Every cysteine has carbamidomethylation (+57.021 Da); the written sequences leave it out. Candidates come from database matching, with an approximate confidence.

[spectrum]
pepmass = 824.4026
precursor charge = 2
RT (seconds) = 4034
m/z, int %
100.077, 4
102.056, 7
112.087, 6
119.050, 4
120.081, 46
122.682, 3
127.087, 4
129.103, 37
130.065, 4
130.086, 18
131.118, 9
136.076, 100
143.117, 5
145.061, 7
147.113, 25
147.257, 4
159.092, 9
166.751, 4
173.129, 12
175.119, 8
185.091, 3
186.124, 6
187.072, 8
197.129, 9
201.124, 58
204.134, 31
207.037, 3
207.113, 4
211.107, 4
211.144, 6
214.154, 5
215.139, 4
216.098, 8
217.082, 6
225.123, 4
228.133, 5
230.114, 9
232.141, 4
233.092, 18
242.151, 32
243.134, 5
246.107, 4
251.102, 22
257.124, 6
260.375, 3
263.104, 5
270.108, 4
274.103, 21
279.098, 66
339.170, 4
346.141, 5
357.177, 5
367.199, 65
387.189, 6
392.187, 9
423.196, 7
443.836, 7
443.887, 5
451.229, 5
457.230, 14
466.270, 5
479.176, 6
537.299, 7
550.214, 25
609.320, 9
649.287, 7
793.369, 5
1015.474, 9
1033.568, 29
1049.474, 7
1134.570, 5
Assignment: YDLQIDFTDAVYGK
Probability correct: 99%
Other candidates: none
Modified residues: none
Precursor mass error: +4.8 ppm
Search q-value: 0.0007
Source protein: Chaperone protein DnaJ (dnaJ, A0AA87TFE9)
Observed mass: 1646.791 Da
Stretches of unproven order: Y1-D2, Q4-I5, D6-D9
What each peak is: y1 (147.11), y2 (204.13), y3 (367.20), y4 (466.27), y5 (537.30), y9 (1015.47), b2 (279.10), b3 (392.19), y1-H2O (129.10), y1-NH3 (130.09), y2-H2O (186.12), a2 (251.10), int DA (187.07), int LQ-CO (214.15), int TD (217.08), int LQ (242.15), int DF (263.10), int DLQ (357.18), int TDAV (387.19), int DFTD (479.18), Imm-F (120.08), Imm-Y (136.08)

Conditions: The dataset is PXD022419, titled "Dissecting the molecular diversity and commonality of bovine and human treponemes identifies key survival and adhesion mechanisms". Recorded for this sample: material: cell pellet. The protease here was trypsin. Tandem mass spectra were obtained on Q Exactive.